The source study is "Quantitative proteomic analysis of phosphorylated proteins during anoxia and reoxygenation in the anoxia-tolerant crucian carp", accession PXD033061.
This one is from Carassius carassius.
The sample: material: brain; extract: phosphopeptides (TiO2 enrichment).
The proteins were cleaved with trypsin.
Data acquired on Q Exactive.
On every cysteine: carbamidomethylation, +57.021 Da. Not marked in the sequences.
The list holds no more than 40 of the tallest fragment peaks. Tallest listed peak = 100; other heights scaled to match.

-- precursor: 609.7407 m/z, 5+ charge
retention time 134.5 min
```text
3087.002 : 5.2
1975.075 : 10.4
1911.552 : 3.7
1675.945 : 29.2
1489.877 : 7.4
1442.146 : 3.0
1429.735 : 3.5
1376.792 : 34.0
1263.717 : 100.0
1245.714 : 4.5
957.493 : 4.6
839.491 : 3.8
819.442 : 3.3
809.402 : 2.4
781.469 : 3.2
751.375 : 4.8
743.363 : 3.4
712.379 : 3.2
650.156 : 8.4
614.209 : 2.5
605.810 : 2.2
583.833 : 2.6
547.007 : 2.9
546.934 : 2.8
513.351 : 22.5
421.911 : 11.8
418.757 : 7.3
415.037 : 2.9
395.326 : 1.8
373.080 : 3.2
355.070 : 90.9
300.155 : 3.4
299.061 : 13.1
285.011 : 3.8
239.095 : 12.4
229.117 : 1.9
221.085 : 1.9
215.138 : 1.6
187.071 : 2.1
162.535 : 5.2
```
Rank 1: KEGNASGVTLLDALDAILPPSRPTDKPLR
Match confidence: 0.90
Competing matches: nothing close
Elemental formula: C133H226N38O43 | Theoretical neutral mass: 3043.6666 Da | Mass error: +0.2 ppm | Explained intensity: 55% | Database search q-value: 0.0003 | Precursor neutral mass: 3043.667 Da
Labelled peaks:
  187.071 internal EG
  215.138 internal TL
  229.117 internal LD
  300.155 internal LDA
  421.911 y11^3
  513.351 y4
  583.833 y10^2
  743.363 b8
  957.493 b10
  1245.714 y11-18
  1263.717 y11
  1376.792 y12
  1489.877 y13
  1675.945 y15
  1975.075 y18